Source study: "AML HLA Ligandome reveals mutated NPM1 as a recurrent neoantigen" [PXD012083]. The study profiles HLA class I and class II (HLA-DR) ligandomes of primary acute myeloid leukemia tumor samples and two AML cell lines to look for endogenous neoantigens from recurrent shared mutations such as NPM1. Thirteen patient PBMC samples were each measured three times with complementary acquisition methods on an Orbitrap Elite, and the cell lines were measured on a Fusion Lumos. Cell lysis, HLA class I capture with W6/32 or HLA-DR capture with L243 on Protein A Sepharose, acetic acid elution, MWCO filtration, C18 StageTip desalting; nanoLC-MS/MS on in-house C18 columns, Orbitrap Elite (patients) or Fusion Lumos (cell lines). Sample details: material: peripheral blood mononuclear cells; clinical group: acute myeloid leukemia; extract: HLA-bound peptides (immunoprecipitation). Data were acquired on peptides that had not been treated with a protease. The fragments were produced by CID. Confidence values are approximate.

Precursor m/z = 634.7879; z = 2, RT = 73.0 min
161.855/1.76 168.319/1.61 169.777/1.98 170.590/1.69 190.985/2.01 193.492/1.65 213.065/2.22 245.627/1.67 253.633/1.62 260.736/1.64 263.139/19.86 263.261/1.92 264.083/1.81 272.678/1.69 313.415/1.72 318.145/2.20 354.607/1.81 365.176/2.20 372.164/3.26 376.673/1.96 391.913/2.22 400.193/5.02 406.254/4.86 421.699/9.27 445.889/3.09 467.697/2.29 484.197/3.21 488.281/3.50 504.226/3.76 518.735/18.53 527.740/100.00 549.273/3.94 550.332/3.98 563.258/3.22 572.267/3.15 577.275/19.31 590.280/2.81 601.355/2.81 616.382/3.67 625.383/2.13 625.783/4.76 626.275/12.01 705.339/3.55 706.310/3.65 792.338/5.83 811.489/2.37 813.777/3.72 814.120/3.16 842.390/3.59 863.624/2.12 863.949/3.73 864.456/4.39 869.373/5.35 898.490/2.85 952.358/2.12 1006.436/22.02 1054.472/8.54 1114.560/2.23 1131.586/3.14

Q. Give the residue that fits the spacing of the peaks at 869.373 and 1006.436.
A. Measured gap 137.063 versus residue mass 137.059: a match to histidine (H).

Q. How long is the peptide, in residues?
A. 11 amino acid residues.

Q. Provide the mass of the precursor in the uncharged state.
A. Taking the proton mass 1.00728 off the m/z and then multiplying by 2 gives 1267.561 Da.

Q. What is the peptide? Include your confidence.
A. DVPDHAAYHPF (0.99)

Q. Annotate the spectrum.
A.
263.139,y2
318.145,b6^2+
372.164,internal-AYH
400.193,y3
421.699,y7^2+
518.735,y9-H2O^2+
527.740,y9^2+
563.258,y4
577.275,y10^2+
625.783,p-H2O^2+
626.275,p-NH3^2+
705.339,y6
706.310,b7
842.390,y7
869.373,b8
1006.436,b9
1054.472,y9

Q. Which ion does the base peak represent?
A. At m/z 527.740 the ion is y9^2+, which denotes the last 9 residues (PDHAAYHPF), charge 2+.